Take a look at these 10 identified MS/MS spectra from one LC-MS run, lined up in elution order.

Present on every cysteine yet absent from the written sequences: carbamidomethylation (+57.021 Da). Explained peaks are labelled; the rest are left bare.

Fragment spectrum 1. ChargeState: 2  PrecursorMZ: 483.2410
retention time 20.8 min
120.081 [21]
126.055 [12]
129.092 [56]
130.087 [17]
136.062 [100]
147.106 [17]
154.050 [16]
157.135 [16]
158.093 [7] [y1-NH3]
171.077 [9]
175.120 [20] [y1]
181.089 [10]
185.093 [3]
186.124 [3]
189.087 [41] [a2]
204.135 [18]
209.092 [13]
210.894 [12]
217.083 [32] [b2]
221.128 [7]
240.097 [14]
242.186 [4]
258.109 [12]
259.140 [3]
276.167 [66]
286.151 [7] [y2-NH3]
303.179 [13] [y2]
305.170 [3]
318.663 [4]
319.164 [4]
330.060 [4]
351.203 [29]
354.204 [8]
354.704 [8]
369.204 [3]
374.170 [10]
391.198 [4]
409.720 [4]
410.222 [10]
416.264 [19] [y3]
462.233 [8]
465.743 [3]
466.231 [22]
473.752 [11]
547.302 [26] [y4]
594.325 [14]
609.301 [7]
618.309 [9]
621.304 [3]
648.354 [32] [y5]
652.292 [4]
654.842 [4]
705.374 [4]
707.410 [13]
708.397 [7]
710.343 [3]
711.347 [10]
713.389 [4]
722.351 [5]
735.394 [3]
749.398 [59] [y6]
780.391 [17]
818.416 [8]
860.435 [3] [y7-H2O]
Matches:
1. SETTMIQR | 99%
PTMs: none
Share of listed intensity explained: 28%
Protein match: Co-chaperone DjlA N-terminal domain-containing protein (BruAb1_1303, Q57CJ6)
Residues: 119-126
Precursor neutral mass: 964.467 Da
Probably co-isolated: HGRPTSVTFADTR (3+, m/z 482.25): 276.17 is y2 | 391.20 is y3 | 462.23 is y4 | 609.30 is y5 | 735.39 is b7

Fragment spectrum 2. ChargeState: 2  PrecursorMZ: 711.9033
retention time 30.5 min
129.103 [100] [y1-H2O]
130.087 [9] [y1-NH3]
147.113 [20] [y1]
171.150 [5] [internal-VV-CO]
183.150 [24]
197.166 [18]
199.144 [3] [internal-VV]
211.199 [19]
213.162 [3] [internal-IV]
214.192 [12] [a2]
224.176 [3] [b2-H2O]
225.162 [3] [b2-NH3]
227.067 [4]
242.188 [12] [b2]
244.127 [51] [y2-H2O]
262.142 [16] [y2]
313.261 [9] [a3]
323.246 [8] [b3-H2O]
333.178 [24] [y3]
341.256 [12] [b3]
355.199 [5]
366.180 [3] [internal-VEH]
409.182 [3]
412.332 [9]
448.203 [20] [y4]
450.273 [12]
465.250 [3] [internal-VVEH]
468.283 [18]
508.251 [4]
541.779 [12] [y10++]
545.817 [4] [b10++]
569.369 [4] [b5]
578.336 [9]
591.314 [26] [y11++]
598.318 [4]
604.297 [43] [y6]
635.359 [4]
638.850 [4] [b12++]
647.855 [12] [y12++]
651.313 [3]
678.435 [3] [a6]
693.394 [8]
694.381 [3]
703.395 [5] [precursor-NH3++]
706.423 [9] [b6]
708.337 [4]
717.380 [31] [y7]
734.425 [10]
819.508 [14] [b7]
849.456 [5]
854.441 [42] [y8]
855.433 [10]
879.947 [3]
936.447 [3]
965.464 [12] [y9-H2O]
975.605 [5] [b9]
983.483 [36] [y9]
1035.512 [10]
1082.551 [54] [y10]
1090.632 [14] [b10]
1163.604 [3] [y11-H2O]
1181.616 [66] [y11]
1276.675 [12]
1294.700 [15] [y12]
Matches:
1. KIVVEHLGVDADK | 99%
PTMs: none
Share of listed intensity explained: 78%
Protein match: Acyl carrier protein (acpP, Q57EQ8)
Residues: 10-22
Precursor neutral mass: 1421.792 Da

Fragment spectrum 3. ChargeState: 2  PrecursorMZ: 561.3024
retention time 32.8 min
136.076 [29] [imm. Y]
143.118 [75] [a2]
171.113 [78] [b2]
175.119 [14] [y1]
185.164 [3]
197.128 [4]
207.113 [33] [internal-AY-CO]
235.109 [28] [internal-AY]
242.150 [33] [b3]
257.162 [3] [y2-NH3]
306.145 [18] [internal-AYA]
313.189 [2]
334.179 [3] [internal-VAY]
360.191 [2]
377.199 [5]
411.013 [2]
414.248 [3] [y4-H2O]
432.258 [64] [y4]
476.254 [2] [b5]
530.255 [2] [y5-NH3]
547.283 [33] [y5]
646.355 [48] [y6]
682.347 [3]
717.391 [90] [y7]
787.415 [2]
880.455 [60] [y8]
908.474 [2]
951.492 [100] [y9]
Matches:
1. AVAYAVDGTVR | 99%
PTMs: none
Share of listed intensity explained: 97%
Protein match: Threonine--tRNA ligase (thrS, Q57D65)
Residues: 38-48
Precursor neutral mass: 1120.590 Da

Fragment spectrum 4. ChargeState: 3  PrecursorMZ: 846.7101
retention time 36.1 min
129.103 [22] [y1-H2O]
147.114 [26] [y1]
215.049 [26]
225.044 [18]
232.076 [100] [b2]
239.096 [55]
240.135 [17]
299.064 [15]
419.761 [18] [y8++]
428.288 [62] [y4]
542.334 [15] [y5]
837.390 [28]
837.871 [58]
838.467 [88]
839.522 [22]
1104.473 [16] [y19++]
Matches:
1. ACVNCEADKDDCFDPAKNPALK | 90%
PTMs: only the fixed ones
Share of listed intensity explained: 44%
Protein match: Vitamin B12-dependent ribonucleotide reductase (BruAb1_1048, Q57D87)
Residues: 327-348
Precursor neutral mass: 2537.108 Da

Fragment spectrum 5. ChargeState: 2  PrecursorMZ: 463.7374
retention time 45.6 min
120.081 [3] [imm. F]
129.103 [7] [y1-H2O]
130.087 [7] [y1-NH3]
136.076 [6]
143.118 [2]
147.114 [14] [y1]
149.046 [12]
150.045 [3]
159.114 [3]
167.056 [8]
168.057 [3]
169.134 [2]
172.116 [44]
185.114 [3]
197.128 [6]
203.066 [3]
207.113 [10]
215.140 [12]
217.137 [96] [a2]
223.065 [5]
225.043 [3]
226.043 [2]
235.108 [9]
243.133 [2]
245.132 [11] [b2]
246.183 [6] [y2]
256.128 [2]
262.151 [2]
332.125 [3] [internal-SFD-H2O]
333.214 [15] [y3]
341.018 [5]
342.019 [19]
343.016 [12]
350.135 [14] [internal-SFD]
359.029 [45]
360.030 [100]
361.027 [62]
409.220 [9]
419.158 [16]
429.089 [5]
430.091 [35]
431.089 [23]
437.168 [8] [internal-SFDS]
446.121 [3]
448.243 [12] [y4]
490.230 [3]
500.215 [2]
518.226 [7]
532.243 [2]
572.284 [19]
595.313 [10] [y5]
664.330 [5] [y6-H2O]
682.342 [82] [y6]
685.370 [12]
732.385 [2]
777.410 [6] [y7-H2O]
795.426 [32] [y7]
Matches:
1. MLSFDSVK | 99%
PTMs: none
Share of listed intensity explained: 39%
Protein match: Tyrosine--tRNA ligase (tyrS, Q57DI5)
Residues: 153-160
Precursor neutral mass: 925.460 Da

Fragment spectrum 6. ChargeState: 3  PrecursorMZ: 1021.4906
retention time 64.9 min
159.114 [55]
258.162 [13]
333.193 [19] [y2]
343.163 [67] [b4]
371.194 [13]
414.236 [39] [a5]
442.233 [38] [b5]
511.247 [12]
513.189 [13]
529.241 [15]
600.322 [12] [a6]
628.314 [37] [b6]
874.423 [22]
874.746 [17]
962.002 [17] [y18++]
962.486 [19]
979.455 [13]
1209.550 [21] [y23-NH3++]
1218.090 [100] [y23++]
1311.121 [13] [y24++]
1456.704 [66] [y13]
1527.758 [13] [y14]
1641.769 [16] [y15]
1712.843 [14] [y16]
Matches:
1. VADGVWPADDNPLANAPHTASDTLATEWK | 90%
PTMs: none
Share of listed intensity explained: 71%
Protein match: Glycine dehydrogenase (decarboxylating) (gcvP, P62920)
Residues: 856-884
Precursor neutral mass: 3061.450 Da

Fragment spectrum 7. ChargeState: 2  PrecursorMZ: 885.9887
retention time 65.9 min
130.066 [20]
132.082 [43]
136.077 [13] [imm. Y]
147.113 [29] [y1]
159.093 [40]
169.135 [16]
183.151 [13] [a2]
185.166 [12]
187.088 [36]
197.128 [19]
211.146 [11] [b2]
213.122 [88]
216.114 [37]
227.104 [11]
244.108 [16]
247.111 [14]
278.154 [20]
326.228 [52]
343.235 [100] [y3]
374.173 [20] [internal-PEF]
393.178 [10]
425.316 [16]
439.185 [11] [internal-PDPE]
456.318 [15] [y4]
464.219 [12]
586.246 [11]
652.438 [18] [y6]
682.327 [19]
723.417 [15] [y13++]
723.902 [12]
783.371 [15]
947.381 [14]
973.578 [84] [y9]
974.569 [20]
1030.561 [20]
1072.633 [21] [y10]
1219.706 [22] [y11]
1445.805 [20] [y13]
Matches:
1. IPDPEFVGYTPVLPVK | 99%
PTMs: none
Share of listed intensity explained: 41%
Protein match: Ribonuclease E (rne, Q57DJ7)
Residues: 748-763
Precursor neutral mass: 1769.963 Da

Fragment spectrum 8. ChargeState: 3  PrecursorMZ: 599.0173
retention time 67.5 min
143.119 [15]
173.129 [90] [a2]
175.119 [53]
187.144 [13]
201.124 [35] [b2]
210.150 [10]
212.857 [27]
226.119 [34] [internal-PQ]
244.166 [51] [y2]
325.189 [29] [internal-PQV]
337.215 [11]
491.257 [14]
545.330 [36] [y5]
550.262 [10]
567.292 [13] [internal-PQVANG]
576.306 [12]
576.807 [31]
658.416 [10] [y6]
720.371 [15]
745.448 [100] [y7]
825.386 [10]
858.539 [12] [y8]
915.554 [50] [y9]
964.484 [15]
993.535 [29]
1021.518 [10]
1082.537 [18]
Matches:
1. SIPQVANGLGISILSTPK | 90%
PTMs: none
Share of listed intensity explained: 61%
Protein match: Small ribosomal subunit protein uS8 (rpsH, Q57CS2)
Residues: 93-110
Precursor neutral mass: 1794.030 Da

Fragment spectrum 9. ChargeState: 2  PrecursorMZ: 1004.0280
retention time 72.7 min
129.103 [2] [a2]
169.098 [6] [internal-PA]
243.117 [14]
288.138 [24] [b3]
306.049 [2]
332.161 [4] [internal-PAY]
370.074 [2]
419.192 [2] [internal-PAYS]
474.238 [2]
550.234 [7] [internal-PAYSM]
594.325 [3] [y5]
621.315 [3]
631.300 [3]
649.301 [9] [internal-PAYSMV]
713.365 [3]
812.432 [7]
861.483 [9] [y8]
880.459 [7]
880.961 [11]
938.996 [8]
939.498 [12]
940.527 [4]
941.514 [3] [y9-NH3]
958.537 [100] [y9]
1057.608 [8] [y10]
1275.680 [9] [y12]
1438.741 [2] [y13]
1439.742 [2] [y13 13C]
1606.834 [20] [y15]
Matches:
1. GVMLPAYSMVPPGIANYVK | 90%
PTMs: none
Share of listed intensity explained: 73%
Protein match: Oligopeptide ABC transporter, periplasmic oligopeptide-binding protein (BruAb2_0685, Q577U2)
Residues: 318-336
Precursor neutral mass: 2006.041 Da

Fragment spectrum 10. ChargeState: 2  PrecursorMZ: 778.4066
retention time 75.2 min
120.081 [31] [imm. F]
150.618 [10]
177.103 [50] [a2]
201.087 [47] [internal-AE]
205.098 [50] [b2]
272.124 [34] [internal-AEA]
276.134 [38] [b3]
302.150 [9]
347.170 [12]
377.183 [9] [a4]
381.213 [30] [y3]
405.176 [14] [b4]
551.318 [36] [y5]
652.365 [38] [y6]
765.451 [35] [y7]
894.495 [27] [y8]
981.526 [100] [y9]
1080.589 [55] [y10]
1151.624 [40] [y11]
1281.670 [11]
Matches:
1. GFAEAVSEITGLSFK | 99%
PTMs: none
Share of listed intensity explained: 94%
Protein match: Fumarate hydratase class II (fumC, Q579Q3)
Residues: 245-259
Precursor neutral mass: 1554.799 Da

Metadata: Organism(s): Brucella abortus. Sample details: strain: 104-M; material: cells. Digestion protease: trypsin. Spectrometer: Q Exactive.